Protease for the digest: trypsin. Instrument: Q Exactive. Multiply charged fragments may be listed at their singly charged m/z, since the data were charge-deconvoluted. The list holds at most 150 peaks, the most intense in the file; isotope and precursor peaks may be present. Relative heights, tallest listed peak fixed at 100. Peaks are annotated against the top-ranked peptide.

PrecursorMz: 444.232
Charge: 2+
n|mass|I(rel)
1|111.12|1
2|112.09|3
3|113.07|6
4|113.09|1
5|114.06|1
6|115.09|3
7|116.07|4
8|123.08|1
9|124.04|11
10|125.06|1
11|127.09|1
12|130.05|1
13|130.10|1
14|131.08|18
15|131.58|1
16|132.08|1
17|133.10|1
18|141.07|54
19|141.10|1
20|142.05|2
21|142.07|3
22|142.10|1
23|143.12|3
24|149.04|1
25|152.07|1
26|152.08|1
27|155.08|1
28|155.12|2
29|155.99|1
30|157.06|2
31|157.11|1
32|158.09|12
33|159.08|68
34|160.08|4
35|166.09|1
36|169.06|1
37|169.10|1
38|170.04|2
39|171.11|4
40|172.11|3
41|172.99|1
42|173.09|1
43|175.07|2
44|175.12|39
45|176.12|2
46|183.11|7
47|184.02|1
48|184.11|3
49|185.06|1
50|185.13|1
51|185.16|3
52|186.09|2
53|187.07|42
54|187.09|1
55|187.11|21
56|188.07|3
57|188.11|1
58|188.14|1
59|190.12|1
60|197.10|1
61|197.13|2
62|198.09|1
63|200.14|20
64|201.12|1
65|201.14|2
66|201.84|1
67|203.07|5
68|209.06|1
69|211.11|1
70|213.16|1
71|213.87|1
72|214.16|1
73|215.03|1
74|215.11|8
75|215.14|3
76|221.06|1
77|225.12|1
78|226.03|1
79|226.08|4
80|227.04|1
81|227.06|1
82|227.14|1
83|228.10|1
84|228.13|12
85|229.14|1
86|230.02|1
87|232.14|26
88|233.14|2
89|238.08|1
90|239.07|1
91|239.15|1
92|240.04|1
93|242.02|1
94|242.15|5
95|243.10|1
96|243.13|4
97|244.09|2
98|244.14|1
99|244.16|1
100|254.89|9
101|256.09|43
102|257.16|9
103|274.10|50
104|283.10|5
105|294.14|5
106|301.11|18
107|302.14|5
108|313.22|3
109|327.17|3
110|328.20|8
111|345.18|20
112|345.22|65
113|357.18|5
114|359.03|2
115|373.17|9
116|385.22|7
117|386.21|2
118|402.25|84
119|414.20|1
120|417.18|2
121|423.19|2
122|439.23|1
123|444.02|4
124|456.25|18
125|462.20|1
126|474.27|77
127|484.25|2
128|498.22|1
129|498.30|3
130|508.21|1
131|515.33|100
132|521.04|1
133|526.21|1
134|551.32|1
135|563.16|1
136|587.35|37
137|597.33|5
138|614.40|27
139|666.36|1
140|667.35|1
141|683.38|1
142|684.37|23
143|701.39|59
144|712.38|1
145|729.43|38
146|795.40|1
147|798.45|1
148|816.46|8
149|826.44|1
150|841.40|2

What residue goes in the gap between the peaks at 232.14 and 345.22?
The distance between the peaks is 113.08, which fits the residue mass of leucine or isoleucine (L/I), 113.08.

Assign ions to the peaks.
y1 +R: 175.12
y2 +G: 232.14
y3 +L: 345.22
y4 +E: 474.27
y5 +L: 587.35
y6 +N: 701.39
b2 +GQ[+0.9840]: 187.07
b3 +N: 301.11
b4 +L: 414.20
y1-H2O: 157.11
y1-NH3: 158.09
y2-NH3: 215.11
y3-NH3: 328.20
y4-H2O: 456.25
y6-H2O: 683.38
y6-NH3: 684.37
b2-H2O: 169.06
b2-NH3: 170.04
b3-H2O: 283.10
b5-NH3: 526.21
a2: 159.08
a4: 386.21
internal LG-CO: 143.12
internal LG: 171.11
internal NL-CO: 200.14
internal LE-CO: 215.14
internal LE-H2O: 225.12
internal NL: 228.13
internal LE: 243.13
internal Q[+0.9840]N: 244.09
internal Q[+0.9840]NL: 357.18
R-NH3 immonium: 112.09
R-NH3 immonium isotope: 113.09
a2 isotope: 160.08
y1 isotope: 176.12
b2 isotope: 188.07
internal NL-CO isotope: 201.14
internal NL isotope: 229.14
y2 isotope: 233.14
internal LE isotope: 244.14

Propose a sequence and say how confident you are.
1. GQ[+0.9840]NLELGR | very likely

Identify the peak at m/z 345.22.
The peak at m/z 345.22 comes from y3, that is, the last 3 residues (LGR), charge 1+.

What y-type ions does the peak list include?
y1, y2, y3, y4, y5 and y6.

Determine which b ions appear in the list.
b2, b3 and b4.

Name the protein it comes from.
sucrose-phosphate synthase (Synpcc7942_0808, Q31Q29), residues 19 to 26; it is shared, with other genes numbering 1.